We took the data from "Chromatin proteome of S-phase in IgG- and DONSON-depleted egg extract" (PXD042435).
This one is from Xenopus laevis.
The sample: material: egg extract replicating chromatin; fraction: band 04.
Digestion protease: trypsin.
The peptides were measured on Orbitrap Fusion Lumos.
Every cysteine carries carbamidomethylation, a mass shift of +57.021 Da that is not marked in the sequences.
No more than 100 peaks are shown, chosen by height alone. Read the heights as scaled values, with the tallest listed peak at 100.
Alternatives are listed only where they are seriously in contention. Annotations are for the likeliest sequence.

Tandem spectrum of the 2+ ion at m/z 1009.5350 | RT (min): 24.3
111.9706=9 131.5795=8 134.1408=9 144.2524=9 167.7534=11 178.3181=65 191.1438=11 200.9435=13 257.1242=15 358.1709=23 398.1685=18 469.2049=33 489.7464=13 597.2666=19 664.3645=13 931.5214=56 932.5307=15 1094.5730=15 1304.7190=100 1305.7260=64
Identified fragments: 664.3645: y5; 931.5214: y8 +PGI; 1094.5730: y9 +Y; 1304.7190: y11 +PI; 398.1685: b4-H2O; 469.2049: b5-H2O; 597.2666: b6-H2O; 257.1242: internal GAQ; 358.1709: internal QTGA; 932.5307: y8 M+1; 1305.7260: y11 M+1
ID: EQTGAQVPIYPGIFIEQK, probability 0.60 or something unlisted, probability 0.40
Measured neutral mass: 2017.055 Da